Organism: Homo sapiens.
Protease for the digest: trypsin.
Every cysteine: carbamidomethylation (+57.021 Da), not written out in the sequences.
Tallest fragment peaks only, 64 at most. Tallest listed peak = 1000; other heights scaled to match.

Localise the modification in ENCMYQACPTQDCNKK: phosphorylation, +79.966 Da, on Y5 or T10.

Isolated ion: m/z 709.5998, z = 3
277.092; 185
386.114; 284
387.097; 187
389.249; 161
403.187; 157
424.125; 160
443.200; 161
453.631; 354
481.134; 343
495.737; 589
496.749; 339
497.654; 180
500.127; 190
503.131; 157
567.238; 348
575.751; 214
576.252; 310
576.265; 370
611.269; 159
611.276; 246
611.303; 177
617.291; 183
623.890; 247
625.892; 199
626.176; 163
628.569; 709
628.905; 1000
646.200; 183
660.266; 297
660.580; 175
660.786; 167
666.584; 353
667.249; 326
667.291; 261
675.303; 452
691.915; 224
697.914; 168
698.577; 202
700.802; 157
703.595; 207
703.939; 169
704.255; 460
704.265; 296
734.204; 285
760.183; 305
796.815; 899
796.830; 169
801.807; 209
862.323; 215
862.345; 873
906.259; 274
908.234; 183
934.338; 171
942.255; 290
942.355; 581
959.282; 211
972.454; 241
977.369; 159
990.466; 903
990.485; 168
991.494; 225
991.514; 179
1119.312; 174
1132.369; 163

Agreement with y8(2+) at 495.737, y11(2+) at 675.303 and y8 at 990.466 is found for Y5 but not for T10. ENCMY[Phospho]QACPTQDCNKK, with Y5 as the site.

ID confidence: confident
Annotation:
y3	389.249
y8	990.466
y8(2+)	495.737
y9(2+)	575.751
y10(2+)	611.269
y11(2+)	675.303
y12(2+)	796.815
y13(2+)	862.345
y14(2+)	942.355
y14(3+)	628.569
y15(3+)	666.584
b6	906.259
y8-H2O	972.454
y9-NH3(2+)	567.238
b3-H2O	386.114
b3-NH3	387.097
b5-H2O	760.183
b7-H2O	959.282
b8-H2O	1119.312
p-H2O(3+)	703.595
y14(3+)+i	628.905